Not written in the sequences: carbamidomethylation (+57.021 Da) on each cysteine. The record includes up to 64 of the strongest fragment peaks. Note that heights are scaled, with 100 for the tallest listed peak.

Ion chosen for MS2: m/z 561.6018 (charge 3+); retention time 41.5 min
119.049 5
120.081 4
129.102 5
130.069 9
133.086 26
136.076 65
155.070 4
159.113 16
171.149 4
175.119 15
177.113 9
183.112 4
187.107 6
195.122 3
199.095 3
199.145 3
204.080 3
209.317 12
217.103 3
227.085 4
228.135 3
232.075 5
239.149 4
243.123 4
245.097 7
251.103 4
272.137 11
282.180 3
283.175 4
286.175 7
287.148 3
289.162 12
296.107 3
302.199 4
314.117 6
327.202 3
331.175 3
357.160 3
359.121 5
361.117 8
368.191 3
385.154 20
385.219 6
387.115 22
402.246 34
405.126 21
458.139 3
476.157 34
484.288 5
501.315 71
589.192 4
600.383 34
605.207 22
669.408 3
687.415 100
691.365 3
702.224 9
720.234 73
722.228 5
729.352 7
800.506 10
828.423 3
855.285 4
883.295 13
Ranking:
* [Delta:H(2)C(2)]-MSCAEDYLSVVLNR: probable
Monoisotopic mass: 1681.7804 Da
Precursor error: +1.9 ppm
Bonds covered: 11 of 13
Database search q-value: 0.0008
Measured neutral mass: 1681.784 Da
Peak assignments: 130.069 = a1, 136.076 = immonium Y, 159.113 = SV-CO internal, 171.149 = VV-CO internal, 175.119 = y1, 187.107 = SV internal, 199.145 = VV internal, 204.080 = CA-CO internal, 217.103 = a2, 227.085 = b2-H2O, 228.135 = LN internal, 232.075 = CA internal, 245.097 = b2, 272.137 = y2-NH3, 286.175 = SVV internal, 289.162 = y2, 327.202 = VLN internal, 361.117 = CAE internal, 385.219 = y3-NH3, 387.115 = b3-H2O, 402.246 = y3, 405.126 = b3, 484.288 = y4-NH3, 501.315 = y4, 600.383 = y5, 605.207 = b5, 669.408 = y6-H2O, 687.415 = y6, 702.224 = b6-H2O, 720.234 = b6, 800.506 = y7, 883.295 = b7

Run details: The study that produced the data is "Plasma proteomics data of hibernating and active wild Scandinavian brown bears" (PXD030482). Source species: Ursus arctos arctos. Conditions of this sample: material: blood plasma (EDTA); extract: 50K MWCO filter permeate. The protein sample was treated with trypsin for digestion. For these measurements the instrument was Q Exactive HF and fragmentation was done by HCD.